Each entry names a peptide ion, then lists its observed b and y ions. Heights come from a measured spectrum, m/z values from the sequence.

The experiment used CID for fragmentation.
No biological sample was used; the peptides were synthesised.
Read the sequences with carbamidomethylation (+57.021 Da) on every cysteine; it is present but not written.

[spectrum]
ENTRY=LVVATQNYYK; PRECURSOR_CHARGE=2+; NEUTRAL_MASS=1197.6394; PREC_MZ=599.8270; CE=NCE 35
Mass                   RelativeIntensity (%)  Ion
====================================================================
213.16                 25                     b2
310.18                 7                      y2
312.23                 14                     b3
383.27                 10                     b4
473.24                 4                      y3
484.31                 29                     b5
493.75                 69                     y8(2+)
543.28                 2                      y9(2+)
587.28                 9                      y4
612.37                 3                      b6
715.34                 16                     y5
726.41                 2                      b7
816.39                 42                     y6
887.43                 55                     y7
889.48                 7                      b8
986.49                 100                    y8
1052.54                8                      b9
1085.56                1                      y9

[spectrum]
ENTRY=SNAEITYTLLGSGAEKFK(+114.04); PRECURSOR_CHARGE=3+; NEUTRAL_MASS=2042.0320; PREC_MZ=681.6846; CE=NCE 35
Mass                   RelativeIntensity (%)  Ion
====================================================================
202.08                 11                     b2
261.16                 11                     y1
273.12                 11                     b3
368.70                 2                      y5(2+)
397.21                 2                      y6(2+)
402.16                 12                     b4
408.22                 10                     y2
440.73                 5                      y7(2+)
469.24                 7                      y8(2+)
515.25                 13                     b5
525.78                 5                      y9(2+)
536.32                 11                     y3
582.32                 9                      y10(2+)
616.29                 5                      b6
632.85                 8                      y11(2+)
665.36                 16                     y4
714.38                 26                     y12(2+)
736.40                 11                     y5
764.90                 77                     y13(2+)
779.36                 3                      b7
793.42                 19                     y6
818.41                 1                      b16(2+)
821.45                 90                     y14(2+)
880.40                 10                     b8
885.97                 40                     y15(2+)
891.95                 2                      b17(2+)
921.49                 100                    y16(2+)
937.47                 18                     y8
978.51                 4                      y17(2+)
993.49                 6                      b9
1050.56                4                      y9
1106.57                4                      b10
1163.59                2                      b11

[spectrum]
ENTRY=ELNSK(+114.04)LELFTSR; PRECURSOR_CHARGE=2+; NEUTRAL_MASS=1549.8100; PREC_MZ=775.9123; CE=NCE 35
Mass                   RelativeIntensity (%)  Ion
====================================================================
243.13                 14                     b2
262.15                 31                     y2
357.18                 5                      b3
363.20                 55                     y3
376.70                 3                      y6(2+)
400.22                 3                      b6(2+)
444.21                 19                     b4
464.74                 3                      b7(2+)
510.27                 84                     y4
521.28                 3                      b8(2+)
554.31                 20                     y8(2+)
597.83                 28                     y9(2+)
623.35                 73                     y5
645.34                 15                     b10(2+)
654.85                 77                     y10(2+)
686.35                 43                     b5
688.86                 11                     b11(2+)
711.39                 19                     y11(2+)
752.39                 100                    y6
799.43                 19                     b6
865.48                 95                     y7
928.47                 23                     b7
1041.56                36                     b8
1107.62                18                     y8
1188.63                22                     b9
1194.65                17                     y9
1289.67                11                     b10
1308.69                8                      y10
1376.71                6                      b11
1421.77                2                      y11

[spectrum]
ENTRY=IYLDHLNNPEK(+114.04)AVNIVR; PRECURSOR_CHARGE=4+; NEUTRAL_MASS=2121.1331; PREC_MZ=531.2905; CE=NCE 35
Mass                   RelativeIntensity (%)  Ion
====================================================================
274.19                 3                      y2
277.15                 7                      b2
380.56                 3                      y9(3+)
387.27                 3                      y3
457.28                 3                      y7(2+)
484.58                 2                      b11(3+)
492.25                 2                      b8(2+)
501.31                 13                     y4
505.27                 1                      b4
508.26                 2                      b12(3+)
521.80                 2                      y8(2+)
539.97                 3                      y13(3+)
540.78                 2                      b9(2+)
570.33                 7                      y9(2+)
578.31                 7                      y14(3+)
579.30                 2                      b14(3+)
600.38                 4                      y5
605.30                 1                      b10(2+)
616.00                 100                    y15(3+)
627.35                 2                      y10(2+)
670.36                 39                     y16(3+)
671.42                 9                      y6
684.37                 2                      y11(2+)
740.92                 1                      y12(2+)
755.41                 1                      b6
868.44                 2                      b14(2+)
983.49                 2                      b8

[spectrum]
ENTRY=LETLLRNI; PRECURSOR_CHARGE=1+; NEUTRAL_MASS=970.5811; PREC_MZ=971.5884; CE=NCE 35
Mass                   RelativeIntensity (%)  Ion
====================================================================
344.18                 4                      b3
402.25                 2                      y3
457.27                 2                      b4
515.33                 2                      y4
570.35                 3                      b5
628.41                 3                      y5
726.45                 19                     b6
729.46                 46                     y6
840.49                 17                     b7
858.50                 100                    y7